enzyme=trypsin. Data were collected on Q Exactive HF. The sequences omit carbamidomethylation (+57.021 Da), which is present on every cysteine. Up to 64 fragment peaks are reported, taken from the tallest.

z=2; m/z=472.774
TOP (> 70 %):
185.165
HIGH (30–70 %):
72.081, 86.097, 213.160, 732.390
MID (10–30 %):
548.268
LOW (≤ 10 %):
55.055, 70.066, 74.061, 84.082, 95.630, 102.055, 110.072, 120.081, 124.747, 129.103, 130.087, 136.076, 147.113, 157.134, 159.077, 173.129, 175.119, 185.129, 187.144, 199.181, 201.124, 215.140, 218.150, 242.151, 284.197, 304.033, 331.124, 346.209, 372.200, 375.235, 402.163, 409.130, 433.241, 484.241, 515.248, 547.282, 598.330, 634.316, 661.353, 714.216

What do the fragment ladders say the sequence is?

For the precursor at m/z 472.774 in charge state 2+, the neutral mass is 943.533 Da.

Series: y; read from: C-terminus; start: water plus a proton (19.018):
y1 147.113: +128.095 = K
y2 218.150: +71.037 = A
y? 346.209: +128.059 = a gap (could be Q, or A + G, in either order)
y? 433.241: +87.032 = S
y? 548.268: +115.027 = D
y? 661.353: +113.085 = L/I
y? 732.390: +71.037 = A
MH+ minus the last y ion: 212.15 = a gap (could be L/I + V, in either order)

b ions, from the N-terminus, starting at a proton (1.007):
b2 213.160: +212.153 = a gap (could be L/I + V, in either order)
b3 284.197: +71.037 = A

The steps fix [212.153 Da]ALDS[128.059 Da]AK, where a mass stands for residues that they leave open. Mass does not tell L from I, so L stands for either.

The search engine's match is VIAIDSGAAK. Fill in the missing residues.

212.153 = VI (calculated 212.152)
128.059 = GA (calculated 128.059)
Whole peptide: calculated 943.534 Da, measured 943.533.

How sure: 99%
Matched peaks: 147.113 is y1, 218.150 is y2, 346.209 is y4, 433.241 is y5, 548.268 is y6, 661.353 is y7, 732.390 is y8, 213.160 is b2, 284.197 is b3, 129.103 is y1-H2O, 130.087 is y1-NH3, 201.124 is y2-NH3, 185.165 is a2, 157.134 is int IA-CO, 185.129 is int IA, 331.124 is int DSGA, 72.081 is imm(V), 84.082 is imm(K-NH3), 86.097 is imm(L/I)